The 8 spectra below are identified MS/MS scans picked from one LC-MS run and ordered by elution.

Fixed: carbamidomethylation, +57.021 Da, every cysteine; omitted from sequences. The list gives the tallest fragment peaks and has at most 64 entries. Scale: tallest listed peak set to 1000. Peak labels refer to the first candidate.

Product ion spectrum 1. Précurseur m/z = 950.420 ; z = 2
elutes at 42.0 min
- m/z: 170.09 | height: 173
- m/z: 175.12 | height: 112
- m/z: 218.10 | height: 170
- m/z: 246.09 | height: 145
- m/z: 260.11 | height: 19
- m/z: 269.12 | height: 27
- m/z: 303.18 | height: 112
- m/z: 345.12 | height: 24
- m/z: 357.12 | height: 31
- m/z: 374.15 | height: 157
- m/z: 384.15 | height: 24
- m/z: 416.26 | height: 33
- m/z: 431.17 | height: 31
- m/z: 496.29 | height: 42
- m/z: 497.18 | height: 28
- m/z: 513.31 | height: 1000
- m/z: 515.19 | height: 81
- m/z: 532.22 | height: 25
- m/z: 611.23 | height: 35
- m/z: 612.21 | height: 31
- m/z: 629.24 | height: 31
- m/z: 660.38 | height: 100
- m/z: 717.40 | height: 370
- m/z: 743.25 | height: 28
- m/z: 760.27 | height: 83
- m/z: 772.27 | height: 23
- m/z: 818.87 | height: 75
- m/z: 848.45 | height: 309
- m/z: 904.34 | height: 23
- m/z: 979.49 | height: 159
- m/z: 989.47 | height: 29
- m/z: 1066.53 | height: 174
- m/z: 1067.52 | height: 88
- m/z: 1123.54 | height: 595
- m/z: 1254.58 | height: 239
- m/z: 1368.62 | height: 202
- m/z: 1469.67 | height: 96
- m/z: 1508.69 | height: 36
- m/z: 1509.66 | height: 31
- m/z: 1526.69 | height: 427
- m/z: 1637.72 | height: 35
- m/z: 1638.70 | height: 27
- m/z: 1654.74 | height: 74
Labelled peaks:
mz,ion
175.12,y1 +R
303.18,y2 +Q
416.26,y3 +I
513.31,y4 +P
660.38,y5 +F
717.40,y6 +G
848.45,y7 +M
979.49,y8 +M
1123.54,y10 +GS
1254.58,y11 +M
1368.62,y12 +N
1469.67,y13 +T
1526.69,y14 +G
1654.74,y15 +Q
246.09,b2 +NM
374.15,b3 +Q
431.17,b4 +G
532.22,b5 +T
496.29,y4-NH3
1508.69,y14-H2O
1509.66,y14-NH3
1637.72,y15-NH3
818.87,y15-H2O++
357.12,b3-NH3
515.19,b5-NH3
629.24,b6-NH3
760.27,b7-NH3
904.34,b9-NH3
218.10,a2
260.11,int. MQ
Putative peptide: NMQGTNMGSMMGFPIQR
Match confidence: 0.99
Also possible: none
Intensity explained: 87% | Protein match: Agenet-like domain-containing protein (NEZAVI_LOCUS13491, A0A9P0HP43)

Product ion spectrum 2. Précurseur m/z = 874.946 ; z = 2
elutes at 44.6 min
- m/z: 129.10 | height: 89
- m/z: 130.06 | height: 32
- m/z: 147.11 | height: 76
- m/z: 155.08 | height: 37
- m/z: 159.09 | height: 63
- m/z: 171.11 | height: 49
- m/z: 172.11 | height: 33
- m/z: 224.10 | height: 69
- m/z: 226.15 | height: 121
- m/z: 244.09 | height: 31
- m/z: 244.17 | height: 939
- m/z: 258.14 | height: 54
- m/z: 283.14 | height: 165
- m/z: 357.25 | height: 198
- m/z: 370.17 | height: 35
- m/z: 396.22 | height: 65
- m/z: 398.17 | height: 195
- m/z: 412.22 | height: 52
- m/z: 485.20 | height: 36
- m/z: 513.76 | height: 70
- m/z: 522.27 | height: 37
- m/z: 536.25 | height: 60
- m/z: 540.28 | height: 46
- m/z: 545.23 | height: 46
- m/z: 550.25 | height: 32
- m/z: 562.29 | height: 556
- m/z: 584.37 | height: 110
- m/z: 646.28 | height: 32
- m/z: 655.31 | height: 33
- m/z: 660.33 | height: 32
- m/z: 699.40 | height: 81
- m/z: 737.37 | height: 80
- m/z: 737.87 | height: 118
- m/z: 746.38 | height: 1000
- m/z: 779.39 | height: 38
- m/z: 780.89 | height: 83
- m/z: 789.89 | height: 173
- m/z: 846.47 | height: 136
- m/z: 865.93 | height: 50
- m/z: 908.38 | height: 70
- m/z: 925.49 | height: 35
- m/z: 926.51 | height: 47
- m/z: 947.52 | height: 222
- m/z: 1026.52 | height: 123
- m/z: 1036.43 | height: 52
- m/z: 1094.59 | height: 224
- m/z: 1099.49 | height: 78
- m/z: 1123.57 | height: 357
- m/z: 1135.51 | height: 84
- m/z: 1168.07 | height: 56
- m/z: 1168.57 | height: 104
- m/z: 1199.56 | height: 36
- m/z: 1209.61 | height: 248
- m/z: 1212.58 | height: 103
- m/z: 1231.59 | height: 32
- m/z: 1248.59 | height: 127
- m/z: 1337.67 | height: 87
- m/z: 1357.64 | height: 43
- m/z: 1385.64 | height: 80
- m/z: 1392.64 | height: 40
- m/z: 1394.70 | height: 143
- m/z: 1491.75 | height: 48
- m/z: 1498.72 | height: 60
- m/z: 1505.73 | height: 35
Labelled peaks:
mz,ion
147.11,y1 +K
244.17,y2 +P
357.25,y3 +L
584.37,y5 +QV
699.40,y6 +D
846.47,y7 +F
947.52,y8 +T
1094.59,y9 +F
1209.61,y10 +D
1337.67,y11 +Q
1394.70,y12 +G
1491.75,y13 +P
746.38,y13++
789.89,y14++ +S
171.11,b2 +LG
258.14,b3 +S
412.22,b5 +PG
540.28,b6 +Q
655.31,b7 +D
1392.64,b13
1505.73,b14 +L
129.10,y1-H2O
226.15,y2-H2O
660.33,y11-H2O++
737.37,y13-H2O++
737.87,y13-NH3++
780.89,y14-H2O++
522.27,b6-H2O
155.08,int. PG
244.09,int. QD
283.14,int. PGQ
370.17,int. SPGQ
398.17,int. PGQD
545.23,int. PGQDF
646.28,int. PGQDFT
Putative peptide: LGSPGQDFTFDQVLPK
Match confidence: 0.99
Also possible: none
Intensity explained: 66% | Protein match: Signal recognition particle receptor subunit beta (NEZAVI_LOCUS7135, A0A9P0H8C6)

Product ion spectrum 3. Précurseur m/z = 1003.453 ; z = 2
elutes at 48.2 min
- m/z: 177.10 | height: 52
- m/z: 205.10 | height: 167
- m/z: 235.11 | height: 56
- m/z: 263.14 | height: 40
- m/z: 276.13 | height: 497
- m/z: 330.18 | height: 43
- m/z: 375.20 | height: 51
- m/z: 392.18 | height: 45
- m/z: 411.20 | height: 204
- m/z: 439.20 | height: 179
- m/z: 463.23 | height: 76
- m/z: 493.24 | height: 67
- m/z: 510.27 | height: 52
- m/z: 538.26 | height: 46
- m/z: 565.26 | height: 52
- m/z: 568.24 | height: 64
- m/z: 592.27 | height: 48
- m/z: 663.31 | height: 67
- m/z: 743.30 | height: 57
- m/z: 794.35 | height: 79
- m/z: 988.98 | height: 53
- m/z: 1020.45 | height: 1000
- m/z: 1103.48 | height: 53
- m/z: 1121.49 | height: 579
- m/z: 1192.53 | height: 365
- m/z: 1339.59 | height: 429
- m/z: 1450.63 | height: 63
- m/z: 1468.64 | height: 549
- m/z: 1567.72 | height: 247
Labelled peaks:
mz,ion
463.23,y4
592.27,y5 +E
663.31,y6 +A
794.35,y7 +M
1020.45,y9 +PE
1121.49,y10 +T
1192.53,y11 +A
1339.59,y12 +F
1468.64,y13 +E
1567.72,y14 +V
205.10,b2 +GF
276.13,b3 +A
439.20,b4 +Y
538.26,b5 +V
1103.48,y10-H2O
1450.63,y13-H2O
177.10,a2
411.20,a4
510.27,a5
235.11,int. AY
263.14,int. YV
392.18,int. YVE
Putative peptide: GFAYVEFATPEMAENAMK
Match confidence: 0.99
Also possible: none
Intensity explained: 93% | Protein match: RRM domain-containing protein (NEZAVI_LOCUS13555, A0A9P0HNU0)

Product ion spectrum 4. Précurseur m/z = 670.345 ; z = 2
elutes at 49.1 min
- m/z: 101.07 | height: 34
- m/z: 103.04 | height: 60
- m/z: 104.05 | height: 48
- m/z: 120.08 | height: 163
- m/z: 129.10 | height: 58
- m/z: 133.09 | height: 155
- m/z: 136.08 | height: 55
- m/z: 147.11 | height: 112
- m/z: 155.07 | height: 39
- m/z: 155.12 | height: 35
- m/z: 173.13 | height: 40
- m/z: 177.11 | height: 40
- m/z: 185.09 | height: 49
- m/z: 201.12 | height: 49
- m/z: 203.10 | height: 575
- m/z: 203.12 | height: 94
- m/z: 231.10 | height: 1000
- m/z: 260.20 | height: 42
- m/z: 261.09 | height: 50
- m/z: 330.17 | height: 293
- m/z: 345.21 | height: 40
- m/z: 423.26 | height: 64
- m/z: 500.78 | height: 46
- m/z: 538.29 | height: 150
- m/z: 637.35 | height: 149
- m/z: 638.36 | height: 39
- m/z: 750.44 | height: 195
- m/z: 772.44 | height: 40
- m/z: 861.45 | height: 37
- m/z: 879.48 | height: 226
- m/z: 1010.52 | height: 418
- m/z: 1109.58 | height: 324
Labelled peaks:
mz,ion
147.11,y1 +K
260.20,y2 +L
423.26,y3 +Y
538.29,y4 +D
637.35,y5 +V
750.44,y6 +I
879.48,y7 +E
1010.52,y8 +M
1109.58,y9 +V
231.10,b2 +TE
330.17,b3 +V
129.10,y1-H2O
203.10,a2
261.09,int. ME
104.05,immonium M
136.08,immonium Y
Putative peptide: TEVMEIVDYLK
Match confidence: 0.99
Also possible: none
Intensity explained: 80% | Protein match: AAA+ ATPase domain-containing protein (NEZAVI_LOCUS6917, A0A9P0H7W9)

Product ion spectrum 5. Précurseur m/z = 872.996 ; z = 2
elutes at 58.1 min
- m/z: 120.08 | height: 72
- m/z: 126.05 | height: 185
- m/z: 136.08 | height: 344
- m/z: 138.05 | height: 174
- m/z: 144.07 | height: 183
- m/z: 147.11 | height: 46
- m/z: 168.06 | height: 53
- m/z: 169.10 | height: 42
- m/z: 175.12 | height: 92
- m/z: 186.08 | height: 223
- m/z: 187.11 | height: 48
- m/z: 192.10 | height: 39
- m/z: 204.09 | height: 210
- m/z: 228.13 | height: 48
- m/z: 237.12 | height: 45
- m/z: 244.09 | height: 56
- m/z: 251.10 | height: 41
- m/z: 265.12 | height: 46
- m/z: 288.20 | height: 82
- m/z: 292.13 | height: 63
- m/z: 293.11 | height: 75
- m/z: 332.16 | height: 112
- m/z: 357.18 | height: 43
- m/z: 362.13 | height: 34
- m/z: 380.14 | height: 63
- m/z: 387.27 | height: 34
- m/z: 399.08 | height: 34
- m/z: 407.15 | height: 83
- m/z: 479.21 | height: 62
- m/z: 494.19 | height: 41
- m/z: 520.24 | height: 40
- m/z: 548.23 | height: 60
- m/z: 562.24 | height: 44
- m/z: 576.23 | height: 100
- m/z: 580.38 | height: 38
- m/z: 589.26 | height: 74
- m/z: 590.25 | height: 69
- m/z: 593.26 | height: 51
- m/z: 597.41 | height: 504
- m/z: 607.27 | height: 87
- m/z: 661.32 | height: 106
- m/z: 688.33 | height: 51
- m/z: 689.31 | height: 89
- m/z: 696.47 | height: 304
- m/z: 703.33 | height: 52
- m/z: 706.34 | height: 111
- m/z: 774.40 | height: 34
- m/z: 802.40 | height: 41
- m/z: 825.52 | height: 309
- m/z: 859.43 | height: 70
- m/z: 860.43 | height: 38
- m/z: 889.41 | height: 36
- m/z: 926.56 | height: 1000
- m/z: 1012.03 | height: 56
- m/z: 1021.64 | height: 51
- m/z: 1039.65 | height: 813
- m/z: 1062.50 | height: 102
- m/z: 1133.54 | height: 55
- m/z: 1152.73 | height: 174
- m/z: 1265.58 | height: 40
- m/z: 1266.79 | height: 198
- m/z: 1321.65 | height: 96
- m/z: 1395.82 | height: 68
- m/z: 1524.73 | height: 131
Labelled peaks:
mz,ion
175.12,y1 +R
288.20,y2 +I
387.27,y3 +V
597.41,y5 +PL
696.47,y6 +V
825.52,y7 +E
926.56,y8 +T
1039.65,y9 +L
1152.73,y10 +L
1395.82,y12 +EN
187.11,b2 +VS
479.21,b4 +YE
593.26,b5 +N
706.34,b6 +L
580.38,y5-NH3
1021.64,y9-H2O
169.10,b2-H2O
332.16,b3-H2O
576.23,b5-NH3
688.33,b6-H2O
689.31,b6-NH3
802.40,b7-NH3
228.13,int. NL
244.09,int. EN
251.10,int. SY
265.12,int. YE-CO
293.11,int. YE
357.18,int. ENL
362.13,int. SYE-H2O
380.14,int. SYE
407.15,int. YEN
494.19,int. SYEN
520.24,int. YENL
136.08,immonium Y
Putative peptide: VSYENLLTEVPLVIR
Match confidence: 0.99
Also possible: none
Intensity explained: 66% | Protein match: Eukaryotic translation initiation factor 3 subunit H (NEZAVI_LOCUS480, A0A9P0H0U4)

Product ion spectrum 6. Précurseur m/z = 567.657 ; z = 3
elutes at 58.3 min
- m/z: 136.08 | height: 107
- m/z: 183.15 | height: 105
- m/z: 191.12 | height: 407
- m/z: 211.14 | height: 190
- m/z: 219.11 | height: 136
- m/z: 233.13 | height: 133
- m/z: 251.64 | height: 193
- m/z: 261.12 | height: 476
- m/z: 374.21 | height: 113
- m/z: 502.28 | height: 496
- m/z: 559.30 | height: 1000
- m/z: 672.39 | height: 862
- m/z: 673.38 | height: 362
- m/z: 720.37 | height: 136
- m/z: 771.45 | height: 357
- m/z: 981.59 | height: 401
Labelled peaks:
mz,ion
502.28,y4
251.64,y4++
559.30,y5 +G
672.39,y6 +I
771.45,y7 +V
981.59,y9 +PL
219.11,b2 +AF
720.37,b6
191.12,a2
183.15,int. LP-CO
211.14,int. LP
233.13,int. PY-CO
261.12,int. PY
374.21,int. PYL
136.08,immonium Y
Putative peptide: AFQPYLPLVIGPVMR
Match confidence: 0.90
Also possible: none
Intensity explained: 93% | Protein match: TOG domain-containing protein (NEZAVI_LOCUS12259, A0A9P0HL07)

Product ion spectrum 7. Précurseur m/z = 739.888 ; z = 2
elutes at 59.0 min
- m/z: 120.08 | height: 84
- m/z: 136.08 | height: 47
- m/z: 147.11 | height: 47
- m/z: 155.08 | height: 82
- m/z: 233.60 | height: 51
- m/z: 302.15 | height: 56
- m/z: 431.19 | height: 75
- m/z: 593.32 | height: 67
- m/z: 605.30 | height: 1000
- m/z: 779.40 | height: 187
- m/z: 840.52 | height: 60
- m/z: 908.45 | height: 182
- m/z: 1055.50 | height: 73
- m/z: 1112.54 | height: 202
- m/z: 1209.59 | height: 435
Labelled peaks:
mz,ion
147.11,y1 +K
593.32,y5
779.40,y6 +W
908.45,y7 +E
1055.50,y8 +F
1112.54,y9 +G
1209.59,y10 +P
605.30,y10++
155.08,int. PG
302.15,int. PGF
431.19,int. PGFE
120.08,immonium F
Putative peptide: VGIPGFEWFGLEK
Match confidence: 0.99
Also possible: none
Intensity explained: 94% | Protein match: Purple acid phosphatase (NEZAVI_LOCUS11888, A0A9P0MSD9)

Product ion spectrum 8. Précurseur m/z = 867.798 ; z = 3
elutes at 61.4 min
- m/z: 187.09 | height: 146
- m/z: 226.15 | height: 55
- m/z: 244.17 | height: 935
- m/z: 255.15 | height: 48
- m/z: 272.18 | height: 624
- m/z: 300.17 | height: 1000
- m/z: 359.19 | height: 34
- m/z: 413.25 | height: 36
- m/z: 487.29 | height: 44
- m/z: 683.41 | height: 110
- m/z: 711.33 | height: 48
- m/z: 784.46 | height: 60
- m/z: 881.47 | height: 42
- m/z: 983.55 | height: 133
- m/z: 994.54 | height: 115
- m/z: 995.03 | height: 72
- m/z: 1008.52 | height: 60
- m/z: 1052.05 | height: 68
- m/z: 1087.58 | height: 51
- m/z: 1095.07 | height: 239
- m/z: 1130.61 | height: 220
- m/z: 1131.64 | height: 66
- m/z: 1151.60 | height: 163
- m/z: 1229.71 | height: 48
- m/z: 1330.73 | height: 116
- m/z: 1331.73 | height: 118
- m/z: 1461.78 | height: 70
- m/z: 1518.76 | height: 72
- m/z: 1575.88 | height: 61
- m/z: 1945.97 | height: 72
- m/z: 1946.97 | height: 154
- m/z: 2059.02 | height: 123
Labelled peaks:
mz,ion
244.17,y2 +PK
359.19,y3 +D
487.29,y4 +K
683.41,y6 +PV
784.46,y7 +T
983.55,y9 +AQ
1130.61,y10 +F
1229.71,y11 +V
1330.73,y12 +T
1461.78,y13 +M
994.54,y19++
1095.07,y21++ +SN
1151.60,y22++ +I
300.17,b2 +IW
413.25,b3 +I
226.15,y2-H2O
711.33,b7-NH3
272.18,a2
1331.73,y12 iso1
Putative peptide: IWISNGGIADIMTVFAQTPVKDPK
Match confidence: 0.99
Also possible: none
Intensity explained: 80% | Protein match: Very long-chain specific acyl-CoA dehydrogenase, mitochondrial (NEZAVI_LOCUS13486, A0A9P0HNC6)

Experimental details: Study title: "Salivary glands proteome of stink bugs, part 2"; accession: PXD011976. Organism: Nezara viridula. The digestion used trypsin. MS used: Q Exactive Plus.